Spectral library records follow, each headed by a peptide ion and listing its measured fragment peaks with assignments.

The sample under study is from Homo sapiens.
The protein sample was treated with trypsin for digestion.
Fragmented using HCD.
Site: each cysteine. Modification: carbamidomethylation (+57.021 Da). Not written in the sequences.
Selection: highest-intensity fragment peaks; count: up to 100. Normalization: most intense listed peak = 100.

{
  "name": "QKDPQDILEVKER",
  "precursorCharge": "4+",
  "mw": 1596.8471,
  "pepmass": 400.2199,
  "ms2": [[115.087,9],[129.066,3],[129.103,50],[139.087,7],[175.119,42,"y1"],[183.113,5],[185.093,4,"internal DP-CO"],[195.077,3],[198.125,3],[199.109,7],[199.181,14,"internal IL-CO"],[201.124,52,"internal DI-CO"],[208.120,6,"y3-NH3^2+"],[209.092,5],[213.088,5,"internal DP"],[215.140,16,"internal LE-CO"],[216.633,6,"y3^2+"],[222.124,29],[226.119,21,"b4-H2O^2+"],[227.176,7,"internal IL"],[228.171,4,"internal VK"],[229.119,23,"internal DI"],[230.114,7],[234.632,9],[239.151,8,"b2-H2O"],[240.135,29,"b2-NH3"],[243.134,23,"internal LE"],[266.167,43,"y4^2+"],[272.125,12],[286.151,4,"y2-H2O"],[291.145,3],[294.146,3],[304.162,45,"y2"],[309.157,3],[312.156,3],[316.639,6],[321.683,28,"y5-H2O^2+"],[324.119,11],[330.687,6,"y5^2+"],[336.168,8],[337.151,21],[339.152,3],[339.641,5],[340.150,5],[341.147,23,"internal DPQ"],[342.203,7,"internal DIL"],[347.662,3,"b6-H2O^2+"],[354.177,9,"b3-H2O"],[355.162,89,"b3-NH3"],[369.220,3],[372.189,8,"b3"],[373.183,3],[387.230,52,"y6^2+"],[391.710,3],[395.716,3,"prec-H2O^4+"],[395.967,4,"prec-NH3^4+"],[403.889,6],[404.214,5],[409.564,9,"y10^3+"],[415.228,5,"y3-NH3"],[420.188,6],[425.243,4],[426.238,4],[432.258,77,"y3"],[443.773,19,"y7^2+"],[452.215,7,"b4-NH3"],[453.233,7],[454.231,10,"internal PQDI"],[456.173,7,"internal DPQD"],[465.210,11],[466.197,6],[468.253,6],[469.242,33,"b4"],[483.221,4],[501.286,21,"y8^2+"],[514.301,5,"y4-NH3"],[531.326,100,"y4"],[541.349,4],[547.798,5],[556.308,5,"y9-H2O^2+"],[556.802,23,"y9-NH3^2+"],[580.272,6,"b5-NH3"],[596.322,9],[596.824,9],[613.843,10,"y10^2+"],[614.343,10,"y10^2+ iso1"],[642.359,15,"y5-H2O"],[660.369,92,"y5"],[677.297,4],[678.272,7],[694.322,3,"b6-H2O"],[695.300,21,"b6-NH3"],[696.292,7],[756.435,3],[773.455,63,"y6"],[790.377,4],[791.368,4],[808.388,9,"b7-NH3"],[886.543,6,"y7"],[1001.563,11,"y8"]]
}
Estimated probability: 0.99

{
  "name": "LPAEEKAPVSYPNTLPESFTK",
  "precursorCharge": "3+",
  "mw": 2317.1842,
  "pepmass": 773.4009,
  "ms2": [[120.081,6,"Imm-F"],[129.102,24,"y1-H2O"],[136.076,20,"Imm-Y"],[141.102,5,"internal PA-CO"],[147.113,7,"y1"],[167.082,5],[169.097,6,"internal PA"],[169.134,18,"internal PV-CO"],[171.113,6],[175.119,13],[183.149,9,"a2"],[186.088,5],[190.053,9],[197.128,8,"internal PV"],[207.124,5],[211.144,11,"b2"],[212.103,18,"internal PN"],[223.108,7],[227.102,5,"internal PE"],[235.119,6],[240.134,3],[247.143,3],[248.160,7,"y2"],[266.150,4,"internal PVS-H2O"],[282.181,6,"b3"],[284.160,5,"internal PVS"],[288.203,18],[295.140,8,"internal PNT-H2O"],[298.140,9,"internal PAE"],[304.096,18],[313.151,21,"internal PNT"],[313.188,4],[314.135,6,"internal PES"],[354.683,4,"y6^2+"],[360.192,5],[369.213,4],[381.214,5],[395.229,4,"y3"],[408.223,5],[416.197,6],[419.230,5],[427.183,5,"internal PAEE"],[429.213,5],[443.193,3],[445.168,5],[447.224,5,"internal PVSY"],[461.202,4,"internal PESF"],[478.234,5],[482.260,12,"y4"],[503.295,7],[522.773,9],[526.613,5],[528.267,3],[529.262,7],[540.267,8,"b5"],[544.242,4],[555.278,8,"internal PAEEK"],[558.788,4],[567.296,9,"y10^2+"],[579.315,6],[616.377,8],[626.316,10,"internal PAEEKA"],[646.357,6],[668.364,5,"b6"],[673.336,5],[690.349,6,"y6-H2O"],[708.356,100,"y6"],[715.450,6],[721.388,9,"b7-H2O"],[739.398,14,"b7"],[745.349,5],[751.342,7],[807.454,4],[808.424,5],[818.897,8],[821.440,11,"y7"],[886.435,7],[887.420,5],[902.462,5],[904.479,3,"y8-H2O"],[911.566,21],[917.511,4,"b9-H2O"],[922.488,14,"y8"],[924.159,4],[930.461,5],[931.450,4],[935.530,5],[935.953,5],[936.454,7],[999.492,6],[1019.509,6,"y9-NH3"],[1032.592,3],[1036.534,15,"y9"],[1072.539,5],[1113.623,4],[1116.565,7,"y10-NH3"],[1133.582,41,"y10"],[1170.648,16],[1185.619,9,"b11"],[1719.368,3]]
}
Estimated probability: 0.99